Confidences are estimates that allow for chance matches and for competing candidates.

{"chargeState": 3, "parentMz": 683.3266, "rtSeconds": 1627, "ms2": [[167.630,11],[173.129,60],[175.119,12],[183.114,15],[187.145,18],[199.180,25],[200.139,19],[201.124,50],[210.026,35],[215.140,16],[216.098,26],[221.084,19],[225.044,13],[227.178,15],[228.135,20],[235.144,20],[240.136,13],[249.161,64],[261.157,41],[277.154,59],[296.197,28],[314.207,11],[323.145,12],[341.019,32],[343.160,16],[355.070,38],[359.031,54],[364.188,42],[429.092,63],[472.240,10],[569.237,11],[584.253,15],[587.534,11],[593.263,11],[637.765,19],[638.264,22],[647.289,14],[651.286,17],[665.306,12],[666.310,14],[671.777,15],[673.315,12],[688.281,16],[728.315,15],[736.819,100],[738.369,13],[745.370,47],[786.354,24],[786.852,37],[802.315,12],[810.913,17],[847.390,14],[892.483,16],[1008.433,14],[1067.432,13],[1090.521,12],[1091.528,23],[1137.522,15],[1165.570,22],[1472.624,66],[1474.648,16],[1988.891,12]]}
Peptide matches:
- ISLYVPTHEQNDMNQMK | 0.99
Elemental formula: C87H138N24O29S2
Theoretical neutral mass: 2046.9503 Da
Precursor mass error: +3.7 ppm
Backbone bonds with an ion: 9 of 16
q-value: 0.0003
Neutral mass: 2046.958 Da
Specificity: one end was not made by the enzyme
Assignments:
651.286: y5
1008.433: y8
569.237: y9^2+
637.765: y10^2+
688.281: y11^2+
1472.624: y12
736.819: y12^2+
786.354: y13^2+
201.124: b2
314.207: b3
728.315: y12-NH3^2+
183.114: b2-H2O
296.197: b3-H2O
173.129: a2
364.188: int. SLY
638.264: y10^2+ 13C
786.852: y13^2+ 13C

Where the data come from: Experimental condition: organism: Plasmodium falciparum; strain: NF54; extract: streptavidin pull-down of biotinylated proteins; method: nanoLC-MS/MS Orbitrap Exploris 480 DDA positive mode. Proteolysis: trypsin. Fragmentation by HCD.